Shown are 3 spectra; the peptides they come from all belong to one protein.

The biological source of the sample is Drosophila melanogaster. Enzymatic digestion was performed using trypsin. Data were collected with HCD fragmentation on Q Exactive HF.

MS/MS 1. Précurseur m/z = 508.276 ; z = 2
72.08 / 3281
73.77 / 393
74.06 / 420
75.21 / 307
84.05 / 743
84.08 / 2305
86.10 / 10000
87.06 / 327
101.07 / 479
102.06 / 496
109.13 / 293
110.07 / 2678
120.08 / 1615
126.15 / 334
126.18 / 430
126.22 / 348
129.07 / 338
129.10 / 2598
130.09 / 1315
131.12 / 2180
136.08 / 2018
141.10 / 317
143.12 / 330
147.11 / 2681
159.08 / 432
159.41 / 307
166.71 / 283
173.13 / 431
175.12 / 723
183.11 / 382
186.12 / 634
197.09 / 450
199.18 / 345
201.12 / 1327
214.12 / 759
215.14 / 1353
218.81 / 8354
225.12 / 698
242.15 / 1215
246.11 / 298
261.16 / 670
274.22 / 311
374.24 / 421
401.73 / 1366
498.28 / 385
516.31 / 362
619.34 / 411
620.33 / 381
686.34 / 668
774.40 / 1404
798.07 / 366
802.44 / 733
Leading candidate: LQEEAALNK, 99%
Labelled peaks:
72.08 / 3281 unassigned
73.77 / 393 unassigned
74.06 / 420 unassigned
75.21 / 307 unassigned
84.05 / 743 imm. E-H2O
84.08 / 2305 imm. K-NH3
86.10 / 10000 imm. L/I
87.06 / 327 imm. N
101.07 / 479 imm. Q
102.06 / 496 imm. E
109.13 / 293 unassigned
110.07 / 2678 unassigned
120.08 / 1615 unassigned
126.15 / 334 unassigned
126.18 / 430 unassigned
126.22 / 348 unassigned
129.07 / 338 unassigned
129.10 / 2598 y1-H2O
130.09 / 1315 y1-NH3
131.12 / 2180 unassigned
136.08 / 2018 unassigned
141.10 / 317 unassigned
143.12 / 330 unassigned
147.11 / 2681 y1
159.08 / 432 unassigned
159.41 / 307 unassigned
166.71 / 283 unassigned
173.13 / 431 unassigned
175.12 / 723 unassigned
183.11 / 382 unassigned
186.12 / 634 unassigned
197.09 / 450 unassigned
199.18 / 345 unassigned
201.12 / 1327 unassigned
214.12 / 759 unassigned
215.14 / 1353 unassigned
218.81 / 8354 unassigned
225.12 / 698 b2-NH3
242.15 / 1215 b2
246.11 / 298 unassigned
261.16 / 670 y2
274.22 / 311 unassigned
374.24 / 421 y3
401.73 / 1366 unassigned
498.28 / 385 unassigned
516.31 / 362 y5
619.34 / 411 unassigned
620.33 / 381 unassigned
686.34 / 668 unassigned
774.40 / 1404 y7
798.07 / 366 unassigned
802.44 / 733 unassigned

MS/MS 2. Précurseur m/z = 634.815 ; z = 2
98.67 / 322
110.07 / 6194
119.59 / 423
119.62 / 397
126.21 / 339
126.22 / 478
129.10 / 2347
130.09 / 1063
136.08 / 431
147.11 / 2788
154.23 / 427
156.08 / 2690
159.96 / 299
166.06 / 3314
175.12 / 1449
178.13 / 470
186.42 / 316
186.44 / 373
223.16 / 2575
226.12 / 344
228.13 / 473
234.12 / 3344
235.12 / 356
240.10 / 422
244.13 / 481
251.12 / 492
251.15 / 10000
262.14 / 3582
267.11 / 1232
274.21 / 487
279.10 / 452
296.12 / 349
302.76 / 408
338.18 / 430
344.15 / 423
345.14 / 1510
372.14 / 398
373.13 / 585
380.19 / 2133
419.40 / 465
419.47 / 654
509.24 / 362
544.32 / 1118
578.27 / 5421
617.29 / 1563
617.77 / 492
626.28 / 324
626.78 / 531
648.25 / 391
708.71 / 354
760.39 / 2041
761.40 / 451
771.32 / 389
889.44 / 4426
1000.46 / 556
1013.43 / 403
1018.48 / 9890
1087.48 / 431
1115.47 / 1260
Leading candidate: LHEESEQLQR, 99%
Labelled peaks:
98.67 / 322 unassigned
110.07 / 6194 imm. H
119.59 / 423 unassigned
119.62 / 397 unassigned
126.21 / 339 unassigned
126.22 / 478 unassigned
129.10 / 2347 unassigned
130.09 / 1063 unassigned
136.08 / 431 unassigned
147.11 / 2788 unassigned
154.23 / 427 unassigned
156.08 / 2690 unassigned
159.96 / 299 unassigned
166.06 / 3314 unassigned
175.12 / 1449 y1
178.13 / 470 unassigned
186.42 / 316 unassigned
186.44 / 373 unassigned
223.16 / 2575 a2
226.12 / 344 unassigned
228.13 / 473 unassigned
234.12 / 3344 unassigned
235.12 / 356 unassigned
240.10 / 422 unassigned
244.13 / 481 unassigned
251.12 / 492 unassigned
251.15 / 10000 b2
262.14 / 3582 unassigned
267.11 / 1232 internal HE
274.21 / 487 unassigned
279.10 / 452 unassigned
296.12 / 349 unassigned
302.76 / 408 unassigned
338.18 / 430 unassigned
344.15 / 423 unassigned
345.14 / 1510 internal SEQ
372.14 / 398 unassigned
373.13 / 585 unassigned
380.19 / 2133 b3
419.40 / 465 unassigned
419.47 / 654 unassigned
509.24 / 362 b4
544.32 / 1118 y4
578.27 / 5421 y9(2+)
617.29 / 1563 unassigned
617.77 / 492 unassigned
626.28 / 324 unassigned
626.78 / 531 unassigned
648.25 / 391 unassigned
708.71 / 354 unassigned
760.39 / 2041 y6
761.40 / 451 unassigned
771.32 / 389 unassigned
889.44 / 4426 y7
1000.46 / 556 y8-H2O
1013.43 / 403 unassigned
1018.48 / 9890 y8
1087.48 / 431 unassigned
1115.47 / 1260 unassigned

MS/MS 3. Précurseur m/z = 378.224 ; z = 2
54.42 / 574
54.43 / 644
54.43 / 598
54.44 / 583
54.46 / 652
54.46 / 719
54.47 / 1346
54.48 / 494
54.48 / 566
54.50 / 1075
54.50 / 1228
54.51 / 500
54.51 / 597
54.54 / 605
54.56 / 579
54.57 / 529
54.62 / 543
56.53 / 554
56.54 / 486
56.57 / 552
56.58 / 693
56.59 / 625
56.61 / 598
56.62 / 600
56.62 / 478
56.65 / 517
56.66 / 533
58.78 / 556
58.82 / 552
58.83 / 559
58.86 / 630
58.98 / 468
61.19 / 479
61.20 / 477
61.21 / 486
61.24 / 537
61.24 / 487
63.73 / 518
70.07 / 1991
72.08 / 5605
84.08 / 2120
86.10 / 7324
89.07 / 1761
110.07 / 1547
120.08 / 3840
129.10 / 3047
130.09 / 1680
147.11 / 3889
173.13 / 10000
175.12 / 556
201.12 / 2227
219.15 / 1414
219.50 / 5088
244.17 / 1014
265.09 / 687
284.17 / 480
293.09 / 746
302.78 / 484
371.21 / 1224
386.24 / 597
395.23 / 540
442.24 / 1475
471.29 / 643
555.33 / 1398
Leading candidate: SLLASHK, 98%
Labelled peaks:
54.42 / 574 unassigned
54.43 / 644 unassigned
54.43 / 598 unassigned
54.44 / 583 unassigned
54.46 / 652 unassigned
54.46 / 719 unassigned
54.47 / 1346 unassigned
54.48 / 494 unassigned
54.48 / 566 unassigned
54.50 / 1075 unassigned
54.50 / 1228 unassigned
54.51 / 500 unassigned
54.51 / 597 unassigned
54.54 / 605 unassigned
54.56 / 579 unassigned
54.57 / 529 unassigned
54.62 / 543 unassigned
56.53 / 554 unassigned
56.54 / 486 unassigned
56.57 / 552 unassigned
56.58 / 693 unassigned
56.59 / 625 unassigned
56.61 / 598 unassigned
56.62 / 600 unassigned
56.62 / 478 unassigned
56.65 / 517 unassigned
56.66 / 533 unassigned
58.78 / 556 unassigned
58.82 / 552 unassigned
58.83 / 559 unassigned
58.86 / 630 unassigned
58.98 / 468 unassigned
61.19 / 479 unassigned
61.20 / 477 unassigned
61.21 / 486 unassigned
61.24 / 537 unassigned
61.24 / 487 unassigned
63.73 / 518 unassigned
70.07 / 1991 unassigned
72.08 / 5605 unassigned
84.08 / 2120 imm. K-NH3
86.10 / 7324 imm. L/I
89.07 / 1761 unassigned
110.07 / 1547 imm. H
120.08 / 3840 unassigned
129.10 / 3047 y1-H2O
130.09 / 1680 y1-NH3
147.11 / 3889 y1
173.13 / 10000 a2
175.12 / 556 unassigned
201.12 / 2227 b2
219.15 / 1414 unassigned
219.50 / 5088 unassigned
244.17 / 1014 unassigned
265.09 / 687 unassigned
284.17 / 480 y2
293.09 / 746 unassigned
302.78 / 484 unassigned
371.21 / 1224 y3
386.24 / 597 unassigned
395.23 / 540 unassigned
442.24 / 1475 y4
471.29 / 643 unassigned
555.33 / 1398 y5

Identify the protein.
Transport and Golgi organization protein 1 (Tango1, Q9VMA7).

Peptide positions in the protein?
LQEEAALNK (526-534), LHEESEQLQR (576-585), SLLASHK (836-842).

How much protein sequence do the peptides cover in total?
They cover 2% of the protein, 26 of its 1430 residues.